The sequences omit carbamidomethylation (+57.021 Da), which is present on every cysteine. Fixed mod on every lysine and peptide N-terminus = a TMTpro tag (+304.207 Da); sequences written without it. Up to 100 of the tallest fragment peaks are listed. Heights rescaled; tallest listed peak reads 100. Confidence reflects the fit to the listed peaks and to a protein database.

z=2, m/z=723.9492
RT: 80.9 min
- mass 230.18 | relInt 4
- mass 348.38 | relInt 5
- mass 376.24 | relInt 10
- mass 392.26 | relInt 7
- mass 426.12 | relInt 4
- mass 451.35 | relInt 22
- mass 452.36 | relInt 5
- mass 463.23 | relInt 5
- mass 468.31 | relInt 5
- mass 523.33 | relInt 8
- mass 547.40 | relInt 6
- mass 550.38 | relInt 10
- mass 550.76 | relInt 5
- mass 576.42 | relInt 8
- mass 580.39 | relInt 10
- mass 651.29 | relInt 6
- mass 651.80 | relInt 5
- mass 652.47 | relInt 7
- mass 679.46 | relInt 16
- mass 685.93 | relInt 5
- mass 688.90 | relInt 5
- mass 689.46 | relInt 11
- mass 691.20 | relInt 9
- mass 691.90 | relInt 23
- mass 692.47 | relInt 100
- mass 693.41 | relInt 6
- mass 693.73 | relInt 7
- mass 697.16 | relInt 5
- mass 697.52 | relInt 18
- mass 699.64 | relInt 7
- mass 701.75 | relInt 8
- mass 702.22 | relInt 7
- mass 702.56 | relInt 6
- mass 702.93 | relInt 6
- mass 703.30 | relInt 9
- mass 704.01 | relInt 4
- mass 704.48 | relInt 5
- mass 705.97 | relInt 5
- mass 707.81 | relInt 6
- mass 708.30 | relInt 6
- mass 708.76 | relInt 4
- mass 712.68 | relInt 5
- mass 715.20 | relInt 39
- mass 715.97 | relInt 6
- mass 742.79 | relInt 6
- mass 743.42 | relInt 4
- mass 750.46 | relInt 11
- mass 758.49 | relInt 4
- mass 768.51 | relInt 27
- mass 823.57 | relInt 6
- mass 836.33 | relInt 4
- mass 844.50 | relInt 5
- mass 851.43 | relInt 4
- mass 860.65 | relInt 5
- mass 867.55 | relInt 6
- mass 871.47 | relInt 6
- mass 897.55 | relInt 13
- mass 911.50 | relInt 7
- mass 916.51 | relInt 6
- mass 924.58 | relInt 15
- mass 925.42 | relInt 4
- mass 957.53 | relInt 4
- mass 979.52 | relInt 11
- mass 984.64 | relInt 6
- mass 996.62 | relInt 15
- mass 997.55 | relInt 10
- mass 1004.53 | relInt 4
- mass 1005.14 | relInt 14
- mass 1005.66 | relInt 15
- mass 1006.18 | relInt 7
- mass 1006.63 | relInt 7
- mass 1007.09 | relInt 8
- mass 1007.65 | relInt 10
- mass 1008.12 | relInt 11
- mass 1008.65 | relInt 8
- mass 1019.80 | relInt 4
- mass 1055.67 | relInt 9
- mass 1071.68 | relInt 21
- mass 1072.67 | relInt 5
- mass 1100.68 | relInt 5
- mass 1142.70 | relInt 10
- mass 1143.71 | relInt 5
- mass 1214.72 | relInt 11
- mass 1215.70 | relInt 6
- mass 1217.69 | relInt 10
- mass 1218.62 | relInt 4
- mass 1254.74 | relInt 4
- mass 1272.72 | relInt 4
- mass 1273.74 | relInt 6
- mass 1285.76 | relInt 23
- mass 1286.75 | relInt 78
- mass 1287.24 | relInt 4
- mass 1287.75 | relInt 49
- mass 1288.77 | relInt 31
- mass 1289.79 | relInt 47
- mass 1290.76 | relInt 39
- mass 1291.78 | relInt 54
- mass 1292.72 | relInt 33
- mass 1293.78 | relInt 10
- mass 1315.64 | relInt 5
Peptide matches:
1. AFGVAFVK, 99%
Calculated monoisotopic mass: 1445.8892 Da; Precursor mass error: -3.7 ppm; Matched intensity: 22%; Bonds covered: 7 of 7; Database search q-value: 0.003; Species: Homo sapiens; Neutral mass: 1445.884 Da; Stretches of unproven order: none
What each peak is: 715.20 -> prec-H2O 2+ | 768.51 -> y4 | 451.35 -> y1 | 1071.68 -> y7 | 697.52 -> y3 | 679.46 -> b4 | 924.58 -> y6 | 996.62 -> b7 | 897.55 -> b6 | 750.46 -> b5 | 997.55 -> b7 isotope | 580.39 -> b3 | 550.38 -> y2 | 376.24 -> b1 | 523.33 -> b2 | 867.55 -> y5 | 1072.67 -> y7 isotope | 452.36 -> y1 isotope | 348.38 -> a1 | 925.42 -> y6 isotope

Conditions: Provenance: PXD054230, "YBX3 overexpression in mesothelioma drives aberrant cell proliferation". Sample organism: Homo sapiens. Sample details: material: cultured cells; mixed conditions: mesothelioma patient-derived cell lines 7T, 8T, 13T and healthy primary control cells. Protease for the digest: trypsin. Mass spectrometer Orbitrap Fusion Lumos, fragmentation CID. The fragment scans are low resolution (about ±0.5 m/z).